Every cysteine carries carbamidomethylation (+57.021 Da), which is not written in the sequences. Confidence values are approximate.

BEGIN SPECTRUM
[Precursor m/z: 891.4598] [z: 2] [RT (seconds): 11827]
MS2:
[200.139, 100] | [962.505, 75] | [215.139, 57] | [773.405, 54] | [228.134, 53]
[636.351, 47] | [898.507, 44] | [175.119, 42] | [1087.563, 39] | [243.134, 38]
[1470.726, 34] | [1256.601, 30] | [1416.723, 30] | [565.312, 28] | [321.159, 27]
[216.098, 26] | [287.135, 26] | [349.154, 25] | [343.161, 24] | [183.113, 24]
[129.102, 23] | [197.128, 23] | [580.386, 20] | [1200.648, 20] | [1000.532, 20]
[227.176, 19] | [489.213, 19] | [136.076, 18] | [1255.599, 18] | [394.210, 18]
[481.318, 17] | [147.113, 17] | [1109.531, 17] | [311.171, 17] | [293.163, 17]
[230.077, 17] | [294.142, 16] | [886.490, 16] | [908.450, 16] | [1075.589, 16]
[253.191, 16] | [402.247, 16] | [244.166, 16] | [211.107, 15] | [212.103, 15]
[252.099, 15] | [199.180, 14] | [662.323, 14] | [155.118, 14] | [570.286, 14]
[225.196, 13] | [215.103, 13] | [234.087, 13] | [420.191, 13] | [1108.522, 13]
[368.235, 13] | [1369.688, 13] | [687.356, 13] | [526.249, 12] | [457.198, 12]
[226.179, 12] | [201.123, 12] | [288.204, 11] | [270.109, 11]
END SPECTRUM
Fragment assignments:
- 147.11: y1 +K
- 962.51: y8
- 1075.59: y9 +L
- 243.13: b2 +EI
- 129.10: y1-H2O
- 898.51: y8-CH4SO
- 526.25: b5-H2O
- 215.14: a2
- 136.08: imm(Y)
Possible identities:
1) EIVDSYLPVIM(+15.99)DMIK (55%)
2) EIVDSYLPVIMDM(+15.99)IK (35%)
Protein: Prosaposin (PSAP, A0A674HLL1) | Residues: 114-128 | Neutral mass: 1780.905 Da

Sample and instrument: In terms of species, the sample is from Taeniopygia guttata. Gonads dounced in RIPA buffer, 150 µg protein run on NuPAGE gel, 4 molecular-weight fractions per sample, in-gel trypsin digestion, StageTip desalting; EASY-nLC 1200 C18 215-min gradient, Q Exactive HF Top20 DDA, MaxQuant LFQ. Conditions of this sample: run type: fraction series; extract: RIPA buffer protein extract, SDS-PAGE in-gel tryptic digest. Cleavage enzyme: trypsin. These are HCD spectra.